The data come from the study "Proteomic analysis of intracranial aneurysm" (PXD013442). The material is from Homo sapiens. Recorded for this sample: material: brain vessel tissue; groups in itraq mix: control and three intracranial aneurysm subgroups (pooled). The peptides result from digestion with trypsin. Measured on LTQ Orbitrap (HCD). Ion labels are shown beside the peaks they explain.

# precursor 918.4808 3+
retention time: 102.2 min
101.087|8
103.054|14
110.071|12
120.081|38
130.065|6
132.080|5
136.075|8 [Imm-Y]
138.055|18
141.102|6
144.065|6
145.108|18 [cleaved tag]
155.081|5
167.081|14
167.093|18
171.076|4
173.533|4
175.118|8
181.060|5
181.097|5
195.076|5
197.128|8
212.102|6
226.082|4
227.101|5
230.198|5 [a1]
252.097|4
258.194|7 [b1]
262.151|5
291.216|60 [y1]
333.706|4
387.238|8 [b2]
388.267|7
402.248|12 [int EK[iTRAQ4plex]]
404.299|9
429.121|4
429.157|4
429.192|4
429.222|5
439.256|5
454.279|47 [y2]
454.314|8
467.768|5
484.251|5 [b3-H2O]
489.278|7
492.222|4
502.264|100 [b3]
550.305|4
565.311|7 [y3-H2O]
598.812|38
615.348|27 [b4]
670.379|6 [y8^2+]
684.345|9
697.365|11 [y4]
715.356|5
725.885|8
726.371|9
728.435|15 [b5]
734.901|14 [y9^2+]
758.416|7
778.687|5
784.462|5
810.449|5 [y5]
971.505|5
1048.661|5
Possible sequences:
1. [iTRAQ4plex]-LEDLLQDAQDEK[iTRAQ4plex]EQLNEYK[iTRAQ4plex] (99%)
Modifications: an iTRAQ 4-plex tag on the N-terminus, an iTRAQ 4-plex tag on K12 and an iTRAQ 4-plex tag on K19
Molecular formula: C111[13C]9H193N28[15N]3O42
Calculated mass: 2752.4132 Da
Precursor mass error: +2.7 ppm
Cleavages seen: 11 of 18
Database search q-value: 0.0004
Neutral mass: 2752.421 Da